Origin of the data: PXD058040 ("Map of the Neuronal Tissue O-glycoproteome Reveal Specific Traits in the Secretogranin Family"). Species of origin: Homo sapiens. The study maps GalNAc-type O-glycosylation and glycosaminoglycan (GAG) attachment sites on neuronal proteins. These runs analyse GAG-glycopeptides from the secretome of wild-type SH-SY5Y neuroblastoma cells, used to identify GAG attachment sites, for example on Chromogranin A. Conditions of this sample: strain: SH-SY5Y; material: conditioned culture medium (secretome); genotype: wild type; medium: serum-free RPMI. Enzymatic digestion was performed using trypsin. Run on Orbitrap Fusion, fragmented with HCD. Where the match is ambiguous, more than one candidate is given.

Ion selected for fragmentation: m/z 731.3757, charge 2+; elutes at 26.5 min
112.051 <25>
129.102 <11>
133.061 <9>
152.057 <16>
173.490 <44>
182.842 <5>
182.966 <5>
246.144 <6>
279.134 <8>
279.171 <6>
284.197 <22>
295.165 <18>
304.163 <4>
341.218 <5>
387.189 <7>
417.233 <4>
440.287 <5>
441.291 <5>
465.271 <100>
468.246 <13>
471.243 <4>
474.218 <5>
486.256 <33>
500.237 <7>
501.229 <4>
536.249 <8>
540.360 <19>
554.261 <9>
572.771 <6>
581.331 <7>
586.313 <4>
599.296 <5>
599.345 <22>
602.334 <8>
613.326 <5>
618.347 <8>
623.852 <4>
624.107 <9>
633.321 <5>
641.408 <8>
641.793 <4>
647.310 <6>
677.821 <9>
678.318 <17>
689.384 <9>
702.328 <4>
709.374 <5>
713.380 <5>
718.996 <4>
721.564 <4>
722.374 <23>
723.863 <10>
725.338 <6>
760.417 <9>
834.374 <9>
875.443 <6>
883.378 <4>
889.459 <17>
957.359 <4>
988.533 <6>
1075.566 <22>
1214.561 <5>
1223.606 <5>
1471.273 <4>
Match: [+42.0106]-SEKSVEAAAELSAK
Probability correct: 0.98
PTMs: acetylation on the N-terminus; Precursor error: +0.7 ppm; Share of listed intensity explained: 23%; Bonds covered: 7 of 13; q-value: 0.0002; Protein match: Parathymosin (PTMS, P20962); Protein's organism: Homo sapiens
Marked peaks: y1-H2O+ 129.102, b3+ 387.189, b4+ 474.218, y10-NH3++ 486.256, y12++ 602.334, y6+ 618.347, y7+ 689.384, b6+ 702.328, parent-H2O++ 722.374, y8+ 760.417, y9+ 889.459, y10+ 988.533, y11+ 1075.566